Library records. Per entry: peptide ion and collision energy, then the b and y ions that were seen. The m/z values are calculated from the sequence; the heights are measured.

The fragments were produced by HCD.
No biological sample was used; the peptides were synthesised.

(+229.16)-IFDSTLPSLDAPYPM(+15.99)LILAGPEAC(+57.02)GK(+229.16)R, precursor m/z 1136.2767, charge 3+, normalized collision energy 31
175.119 5 y1
343.254 14 b1
410.737 9 y5++
490.323 9 b2
523.784 9 y7++
552.295 14 y8++
587.814 9 y9++
605.350 32 b3
644.356 9 y10++
692.382 9 b4
700.898 5 y11++
793.429 27 b5
879.484 41 y14++
906.513 100 b6
1009.542 23 y16++
1045.060 36 y17++
1046.561 23 y7
1090.598 9 b8
1102.574 5 y18++
1103.583 50 y8
1174.620 36 y9
1203.682 9 b9
1251.158 23 y21++
1287.704 32 y10
1318.709 45 b10
1389.746 55 b11
1400.788 14 y11
1513.872 5 y12
1649.862 23 b13
1757.960 9 y14

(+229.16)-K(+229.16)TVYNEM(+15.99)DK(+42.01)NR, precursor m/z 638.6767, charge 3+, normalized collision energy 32
175.119 29 y1
289.162 6 y2
294.218 19 b1++
344.742 39 b2++
394.276 100 b3++
459.267 77 y3
475.807 43 b4++
532.829 34 b5++
564.243 1 y8++
574.294 11 y4
587.428 3 b1
597.350 50 b6++
670.868 6 b7++
688.476 2 b2
721.330 5 y5
728.381 24 b8++
787.544 3 b3
813.434 4 b9++
850.372 4 y6
870.456 5 b10++
950.608 2 b4
964.415 5 y7
1127.479 7 y8
1226.547 1 y9

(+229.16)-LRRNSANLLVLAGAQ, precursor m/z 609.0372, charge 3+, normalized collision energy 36
147.076 88 y1
218.114 21 y2
275.135 6 y3
346.172 3 y4
385.253 1 b4++
459.256 1 y5
521.309 5 b7++
558.325 2 y6
577.851 14 b8++
634.393 55 b9++
683.928 96 b10++
740.470 66 b11++
775.988 34 b12++
804.499 100 b13++
840.018 21 b14++

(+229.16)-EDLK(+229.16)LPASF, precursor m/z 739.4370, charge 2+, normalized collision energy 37
166.086 4 y1
253.118 7 y2
324.155 2 y3
359.213 20 b1
421.208 17 y4
472.794 81 b4++
474.240 81 b2
529.337 100 b5++
534.292 6 y5
577.863 25 b6++
587.324 27 b3
613.381 60 b7++
656.897 31 b8++
891.550 12 y6
944.582 32 b4
1004.634 23 y7
1057.666 19 b5
1119.661 11 y8

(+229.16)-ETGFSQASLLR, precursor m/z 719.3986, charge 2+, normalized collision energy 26
175.119 100 y1
288.203 6 y2
359.213 85 b1
401.287 7 y3
460.260 32 b2
461.261 5 y8++
488.319 7 y4
517.282 17 b3
559.356 10 y5
664.350 31 b4
687.415 8 y6
751.382 17 b5
774.447 17 y7
879.441 24 b6
921.515 10 y8
950.478 25 b7
978.537 36 y9
1037.510 37 b8
1079.584 79 y10
1150.594 42 b9
1263.678 50 b10

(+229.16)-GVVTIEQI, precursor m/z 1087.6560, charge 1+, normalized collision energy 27
260.160 2 y2
287.192 4 b1
386.260 32 b2
389.203 2 y3
485.328 67 b3
586.376 67 b4
603.335 2 y5
699.460 95 b5
702.403 1 y6
828.503 100 b6
956.561 67 b7

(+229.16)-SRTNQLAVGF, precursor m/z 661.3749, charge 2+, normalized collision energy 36
166.086 13 y1
223.108 15 y2
322.176 2 y3
408.730 27 b5++
465.272 54 b6++
473.303 1 b2
500.790 100 b7++
550.325 23 b8++
578.835 13 b9++
688.394 4 b4
816.453 11 b5
929.537 11 b6
1000.574 29 b7
1099.642 3 b8
1156.664 3 b9

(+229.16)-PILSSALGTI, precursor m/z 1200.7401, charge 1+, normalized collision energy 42
233.150 1 y2
327.223 11 b1
440.307 100 b2
553.391 52 b3
640.423 40 b4
727.455 35 b5
798.492 11 b6
911.576 3 b7
968.598 2 b8